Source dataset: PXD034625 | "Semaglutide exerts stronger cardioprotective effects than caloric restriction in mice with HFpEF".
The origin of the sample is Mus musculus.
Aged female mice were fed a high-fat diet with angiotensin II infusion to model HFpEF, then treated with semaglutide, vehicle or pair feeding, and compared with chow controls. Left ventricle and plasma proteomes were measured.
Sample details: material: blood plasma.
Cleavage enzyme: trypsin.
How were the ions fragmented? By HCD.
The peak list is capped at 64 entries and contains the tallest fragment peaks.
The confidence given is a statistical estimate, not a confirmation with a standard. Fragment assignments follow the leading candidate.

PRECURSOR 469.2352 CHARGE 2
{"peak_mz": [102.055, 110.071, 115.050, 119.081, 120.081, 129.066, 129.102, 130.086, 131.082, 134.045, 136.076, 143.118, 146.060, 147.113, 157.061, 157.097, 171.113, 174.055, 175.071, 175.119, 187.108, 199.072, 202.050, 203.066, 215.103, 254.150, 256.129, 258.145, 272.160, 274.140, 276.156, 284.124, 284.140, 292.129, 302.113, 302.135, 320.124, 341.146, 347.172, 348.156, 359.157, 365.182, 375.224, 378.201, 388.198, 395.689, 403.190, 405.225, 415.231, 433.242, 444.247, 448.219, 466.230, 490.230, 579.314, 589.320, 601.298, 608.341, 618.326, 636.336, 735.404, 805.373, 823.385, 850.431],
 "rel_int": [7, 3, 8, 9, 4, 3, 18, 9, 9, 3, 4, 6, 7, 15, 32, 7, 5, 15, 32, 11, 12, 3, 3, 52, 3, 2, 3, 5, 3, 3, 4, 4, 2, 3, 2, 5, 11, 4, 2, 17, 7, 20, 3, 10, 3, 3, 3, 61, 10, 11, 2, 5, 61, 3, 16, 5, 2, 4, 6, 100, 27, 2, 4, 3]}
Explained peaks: y1-H2O+ at 129.102, y1-NH3+ at 130.086, int. GI-CO at 143.118, y1+ at 147.113, int. VG at 157.097, int. GI at 171.113, a2+ at 175.071, int. DV-CO at 187.108, b2+ at 203.066, int. DV at 215.103, int. GIT-H2O at 254.150, int. GIT at 272.160, a3+ at 274.140, b3-H2O+ at 284.124, int. TW[Dioxidation]-CO at 292.129, int. TW[Dioxidation]-H2O at 302.113, b3+ at 302.135, int. TW[Dioxidation] at 320.124, b4-H2O+ at 341.146, y2-H2O+ at 347.172, y2-NH3+ at 348.156, b4+ at 359.157, y2+ at 365.182, y3-H2O+ at 448.219, y3+ at 466.230, int. GITW[Dioxidation] at 490.230, y4+ at 579.314, y5-H2O+ at 618.326, y5+ at 636.336, y6+ at 735.404, y7+ at 850.431
Peptide candidates:
#1 SDVGITW[Dioxidation]K - 0.90
Modifications: dioxidation on W7 | Monoisotopic mass: 936.4553 Da | Intensity explained: 64% | Bonds covered: 7 of 7 | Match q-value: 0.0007 | Source protein: Inhibitor of carbonic anhydrase (Inhca, Q9DBD0) | Organism: Mus musculus